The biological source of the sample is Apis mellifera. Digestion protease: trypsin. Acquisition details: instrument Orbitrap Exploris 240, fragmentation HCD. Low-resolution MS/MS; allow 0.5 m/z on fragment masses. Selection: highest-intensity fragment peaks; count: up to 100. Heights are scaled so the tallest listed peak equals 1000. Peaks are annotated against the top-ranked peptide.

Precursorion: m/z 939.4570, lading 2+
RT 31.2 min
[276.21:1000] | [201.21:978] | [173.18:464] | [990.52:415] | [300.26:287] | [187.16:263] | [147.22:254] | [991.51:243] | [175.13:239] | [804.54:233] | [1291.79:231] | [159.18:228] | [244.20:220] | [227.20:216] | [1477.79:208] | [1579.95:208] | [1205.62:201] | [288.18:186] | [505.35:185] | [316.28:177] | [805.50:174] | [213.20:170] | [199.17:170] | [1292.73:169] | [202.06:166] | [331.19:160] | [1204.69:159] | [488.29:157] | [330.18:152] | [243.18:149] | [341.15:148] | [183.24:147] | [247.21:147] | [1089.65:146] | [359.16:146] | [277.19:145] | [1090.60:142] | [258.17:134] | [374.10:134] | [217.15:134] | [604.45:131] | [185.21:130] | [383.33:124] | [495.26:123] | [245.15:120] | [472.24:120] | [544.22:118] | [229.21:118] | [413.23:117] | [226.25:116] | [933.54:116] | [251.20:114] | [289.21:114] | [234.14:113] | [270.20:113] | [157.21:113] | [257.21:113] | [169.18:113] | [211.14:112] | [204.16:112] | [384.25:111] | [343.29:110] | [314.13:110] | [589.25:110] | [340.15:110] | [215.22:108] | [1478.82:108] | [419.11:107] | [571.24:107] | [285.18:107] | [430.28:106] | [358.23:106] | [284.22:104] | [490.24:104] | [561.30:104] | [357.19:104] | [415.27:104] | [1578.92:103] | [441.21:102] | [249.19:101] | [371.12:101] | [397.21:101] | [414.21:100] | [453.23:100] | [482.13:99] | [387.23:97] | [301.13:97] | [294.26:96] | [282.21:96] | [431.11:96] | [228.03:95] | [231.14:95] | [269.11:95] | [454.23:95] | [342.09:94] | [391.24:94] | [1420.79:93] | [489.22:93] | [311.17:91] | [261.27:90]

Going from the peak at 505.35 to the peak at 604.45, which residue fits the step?
Subtraction gives 99.10, which matches the residue mass of valine (V) (99.07).

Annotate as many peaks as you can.
175.13 = y1, 276.21 = y2, 391.24 = y3, 505.35 = y4, 604.45 = y5, 804.54 = y7, 933.54 = y8, 990.52 = y9, 1089.65 = y10, 1204.69 = y11, 1291.79 = y12, 1420.79 = y13, 1477.79 = y14, 1578.92 = y15, 201.21 = b2, 300.26 = b3, 157.21 = y1-H2O, 488.29 = y4-NH3, 183.24 = b2-H2O, 282.21 = b3-H2O, 383.33 = b4-H2O, 173.18 = a2, 430.28 = a5, 991.51 = y9+i, 1292.73 = y12+i, 1478.82 = y14+i

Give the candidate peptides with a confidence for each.
SLVTGESDVGESLVNDTR (0.99)

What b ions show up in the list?
b2 and b3.

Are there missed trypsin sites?
None were missed.

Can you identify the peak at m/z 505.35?
At m/z 505.35: y4, corresponding to the last 4 residues (NDTR), charge 1+.

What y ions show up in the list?
y1, y2, y3, y4, y5, y7, y8, y9, y10, y11, y12, y13, y14 and y15.